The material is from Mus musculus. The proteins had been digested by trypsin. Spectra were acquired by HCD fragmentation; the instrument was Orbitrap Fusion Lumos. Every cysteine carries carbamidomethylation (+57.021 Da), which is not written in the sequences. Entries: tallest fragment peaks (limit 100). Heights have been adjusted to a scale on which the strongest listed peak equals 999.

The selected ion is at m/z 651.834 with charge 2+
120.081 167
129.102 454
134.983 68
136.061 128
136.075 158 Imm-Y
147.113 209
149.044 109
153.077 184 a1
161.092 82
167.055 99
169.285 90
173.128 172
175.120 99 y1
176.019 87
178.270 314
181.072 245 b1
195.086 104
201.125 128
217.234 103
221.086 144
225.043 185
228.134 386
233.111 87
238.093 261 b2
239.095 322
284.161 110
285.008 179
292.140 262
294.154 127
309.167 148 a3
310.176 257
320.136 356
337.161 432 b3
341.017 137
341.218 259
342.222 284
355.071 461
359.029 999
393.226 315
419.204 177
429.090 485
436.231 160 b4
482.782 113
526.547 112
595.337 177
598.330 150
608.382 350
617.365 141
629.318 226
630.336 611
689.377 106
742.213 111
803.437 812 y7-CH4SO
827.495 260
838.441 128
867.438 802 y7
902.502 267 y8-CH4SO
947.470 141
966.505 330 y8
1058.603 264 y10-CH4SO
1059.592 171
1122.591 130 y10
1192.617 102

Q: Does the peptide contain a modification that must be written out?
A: Reportable modification: yes; carbamylation on the N-terminus and oxidation on M10.

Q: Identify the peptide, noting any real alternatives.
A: {"(carb)-HGVVPLATYM(ox)R": 0.85}

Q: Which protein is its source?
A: Large ribosomal subunit protein eL21 (Rpl21, O09167), residues 22 to 32.

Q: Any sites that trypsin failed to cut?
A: No site was missed.

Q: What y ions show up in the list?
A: y1, y7, y8 and y10.

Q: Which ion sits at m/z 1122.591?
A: The ion y10 gives the peak at m/z 1122.591; it corresponds to the last 10 residues (GVVPLATYMR), charge 1+.